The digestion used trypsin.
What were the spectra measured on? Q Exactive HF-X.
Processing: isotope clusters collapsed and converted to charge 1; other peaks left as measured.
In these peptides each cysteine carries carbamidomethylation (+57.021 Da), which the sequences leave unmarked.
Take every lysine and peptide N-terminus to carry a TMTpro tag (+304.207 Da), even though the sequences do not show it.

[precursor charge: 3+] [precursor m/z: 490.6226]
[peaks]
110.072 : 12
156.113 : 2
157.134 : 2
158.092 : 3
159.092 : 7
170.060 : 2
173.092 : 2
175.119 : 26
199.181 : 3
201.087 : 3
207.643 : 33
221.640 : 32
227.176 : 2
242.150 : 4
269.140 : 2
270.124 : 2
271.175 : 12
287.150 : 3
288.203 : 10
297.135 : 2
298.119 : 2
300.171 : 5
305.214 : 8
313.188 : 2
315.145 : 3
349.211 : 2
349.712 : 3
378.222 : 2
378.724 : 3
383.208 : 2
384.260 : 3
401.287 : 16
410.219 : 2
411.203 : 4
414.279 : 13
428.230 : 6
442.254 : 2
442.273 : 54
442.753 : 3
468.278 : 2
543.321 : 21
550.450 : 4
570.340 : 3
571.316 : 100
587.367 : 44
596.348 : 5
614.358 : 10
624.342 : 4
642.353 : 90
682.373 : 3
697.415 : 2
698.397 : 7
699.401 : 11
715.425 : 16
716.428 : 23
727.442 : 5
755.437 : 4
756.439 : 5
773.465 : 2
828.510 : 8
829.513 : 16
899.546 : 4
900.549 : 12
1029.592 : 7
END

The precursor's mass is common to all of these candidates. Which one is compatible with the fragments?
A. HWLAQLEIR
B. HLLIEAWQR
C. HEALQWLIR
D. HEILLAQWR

Answer: C
Totals of matched b and y ions: 4 for A, 3 for B, 14 for C and 5 for D.

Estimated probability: 0.99
Peak assignments:
571.316  b2
642.353  b3
442.273  b1
587.367  y4
221.640  b1++
175.119  y1
543.321  a2
715.425  y5
401.287  y3
414.279  a1
110.072  immonium H
271.175  y2-NH3
288.203  y2
614.358  a3
305.214  tag ion
828.510  y6
698.397  y5-NH3
159.092  immonium W
428.230  internal-LQW
300.171  internal-WL
727.442  a4
242.150  internal-LQ
899.546  y7
755.437  b4
624.342  b3-H2O
158.092  y1-NH3
570.340  y4-NH3
384.260  y3-NH3
287.150  internal-QW-CO
315.145  internal-QW
199.181  internal-LI-CO
201.087  internal-EA
378.222  b4++
442.254  b5++
173.092  internal-EA-CO
313.188  internal-ALQ
227.176  internal-LI